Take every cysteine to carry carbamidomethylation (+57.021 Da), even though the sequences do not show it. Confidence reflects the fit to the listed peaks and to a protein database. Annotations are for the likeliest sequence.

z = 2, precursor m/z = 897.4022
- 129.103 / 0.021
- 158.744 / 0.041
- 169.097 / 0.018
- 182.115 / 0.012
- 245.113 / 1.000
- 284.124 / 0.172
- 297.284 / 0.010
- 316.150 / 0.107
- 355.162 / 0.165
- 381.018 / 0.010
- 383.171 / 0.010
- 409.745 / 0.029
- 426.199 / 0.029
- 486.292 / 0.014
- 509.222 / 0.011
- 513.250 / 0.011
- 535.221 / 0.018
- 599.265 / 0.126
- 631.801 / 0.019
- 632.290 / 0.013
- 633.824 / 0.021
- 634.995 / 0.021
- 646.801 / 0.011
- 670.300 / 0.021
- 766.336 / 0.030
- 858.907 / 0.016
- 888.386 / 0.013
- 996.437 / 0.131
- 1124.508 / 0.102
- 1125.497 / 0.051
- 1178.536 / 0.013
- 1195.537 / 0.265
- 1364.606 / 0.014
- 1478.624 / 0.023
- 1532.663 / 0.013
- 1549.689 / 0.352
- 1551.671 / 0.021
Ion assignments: y2 (245.113), y3 (316.150), y6 (599.265), y7 (670.300), b4 (509.222), b6 (766.336), b8 (996.437), b9 (1124.508), b10 (1195.537), b11 2+ (646.801), b14 (1549.689), b2-NH3 (169.097), b10-NH3 (1178.536), b14-NH3 (1532.663), prec-H2O 2+ (888.386), int(PAD) (284.124), int(APAD) (355.162)
Best hit: KGCYWAMVQAPADAPE
Match confidence: near certain
Competing matches: n/a
Modified residues: only the fixed ones; Explained intensity: 86%; Bonds covered: 8 of 15; Protein: Antigen peptide transporter 1 (TAP1, Q03518); Location: 733-748; Protein's organism: Homo sapiens; Observed mass: 1792.790 Da

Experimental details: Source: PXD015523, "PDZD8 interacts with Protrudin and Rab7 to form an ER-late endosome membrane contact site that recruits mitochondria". The biological source of the sample is Homo sapiens. The study identifies interaction partners of the ER protein PDZD8 and of Protrudin (ZFYVE27) to characterise an ER–late endosome membrane contact site. Endogenous proteins were immunoprecipitated from crosslinked HCT116 cells with anti-PDZD8 or anti-Protrudin antibodies, or without antibody as control, in three biological replicates each, and analysed by label-free mass spectrometry. Experimental condition: strain: HCT116; material: cells; treatment: DSP crosslinking; extract: immunoprecipitation, on-bead tryptic digest. The peptides result from digestion with trypsin. MS used: Q Exactive Plus. Note that fragments of known charge are reported as if singly charged.